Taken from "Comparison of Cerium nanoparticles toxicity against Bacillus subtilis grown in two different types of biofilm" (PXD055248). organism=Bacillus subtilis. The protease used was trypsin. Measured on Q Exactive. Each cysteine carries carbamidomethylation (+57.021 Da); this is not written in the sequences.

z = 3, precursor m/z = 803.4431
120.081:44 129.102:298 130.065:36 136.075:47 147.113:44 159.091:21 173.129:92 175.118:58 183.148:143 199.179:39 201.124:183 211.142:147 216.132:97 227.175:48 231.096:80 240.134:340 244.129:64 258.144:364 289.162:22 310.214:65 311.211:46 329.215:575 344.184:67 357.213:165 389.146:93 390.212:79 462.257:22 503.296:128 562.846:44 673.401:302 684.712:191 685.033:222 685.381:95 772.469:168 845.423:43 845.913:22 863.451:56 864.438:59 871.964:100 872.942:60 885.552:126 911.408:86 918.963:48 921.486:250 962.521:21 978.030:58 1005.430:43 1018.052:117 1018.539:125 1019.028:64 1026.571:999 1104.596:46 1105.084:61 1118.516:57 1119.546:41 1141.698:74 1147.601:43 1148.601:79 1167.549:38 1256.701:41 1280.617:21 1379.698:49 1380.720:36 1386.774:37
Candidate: ISGVPIVNNEEDQKLVGIITNR, secure, 99%
Monoisotopic mass: 2407.3071 Da
Mass error: +0.2 ppm
Matched intensity: 58%
Observed mass: 2407.307 Da
Ion assignments: 173.129 a2 | 175.118 y1 | 183.148 internal-PI-CO | 199.179 internal-II-CO | 201.124 b2 | 211.142 internal-PI | 227.175 internal-II | 240.134 b3-H2O | 244.129 internal-SGV | 258.144 b3 | 289.162 y2 | 310.214 internal-VPI | 357.213 b4 | 390.212 y3 | 503.296 y4 | 562.846 y10-NH3^2 | 673.401 y6 | 772.469 y7 | 863.451 y15-NH3^2 | 871.964 y15^2 | 885.552 y8 | 921.486 y16^2 | 978.030 y17^2 | 1018.052 y18-NH3^2 | 1026.571 y18^2 | 1104.596 y20^2 | 1141.698 y10